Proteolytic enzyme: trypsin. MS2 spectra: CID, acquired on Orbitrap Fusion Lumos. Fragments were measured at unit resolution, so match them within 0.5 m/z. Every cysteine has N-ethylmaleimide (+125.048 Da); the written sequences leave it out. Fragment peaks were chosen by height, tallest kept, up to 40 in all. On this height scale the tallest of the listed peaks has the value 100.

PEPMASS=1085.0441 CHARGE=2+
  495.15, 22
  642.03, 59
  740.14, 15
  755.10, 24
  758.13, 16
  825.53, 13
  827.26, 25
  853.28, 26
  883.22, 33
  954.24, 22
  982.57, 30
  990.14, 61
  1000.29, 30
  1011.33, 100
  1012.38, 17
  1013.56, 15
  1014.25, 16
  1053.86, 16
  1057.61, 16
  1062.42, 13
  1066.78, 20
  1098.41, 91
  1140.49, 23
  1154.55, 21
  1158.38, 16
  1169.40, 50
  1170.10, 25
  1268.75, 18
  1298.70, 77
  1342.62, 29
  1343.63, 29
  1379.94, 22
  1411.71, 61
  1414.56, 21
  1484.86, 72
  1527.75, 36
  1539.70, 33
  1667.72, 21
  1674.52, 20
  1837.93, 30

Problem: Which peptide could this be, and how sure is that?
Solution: ESALTQQLEASGAQIFYGQK
ID confidence: near certain
Next best: none

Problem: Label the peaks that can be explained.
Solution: y(4) at 495.15, y(5) at 642.03, b(7)-H2O at 740.14, y(6) at 755.10, b(7) at 758.13, y(15)-H2O^2 at 825.53, b(8)-H2O at 853.28, y(7) at 883.22, y(8) at 954.24, b(9) at 1000.29, y(9) at 1011.33, y(9) isotope at 1012.38, y(10) at 1098.41, b(11)-H2O at 1140.49, b(11) at 1158.38, y(11) at 1169.40, y(12) at 1298.70, y(13) at 1411.71, b(14) at 1414.56, b(15) at 1527.75, y(14) at 1539.70, y(15) at 1667.72, b(16) at 1674.52, b(17) at 1837.93

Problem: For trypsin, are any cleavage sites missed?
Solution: None.

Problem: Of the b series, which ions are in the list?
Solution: b7, b9, b11, b14, b15, b16 and b17.

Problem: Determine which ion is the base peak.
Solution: m/z 1011.33: y(9), the last 9 residues (GAQIFYGQK), charge 1+.

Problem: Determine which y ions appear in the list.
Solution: y4, y5, y6, y7, y8, y9, y10, y11, y12, y13, y14 and y15.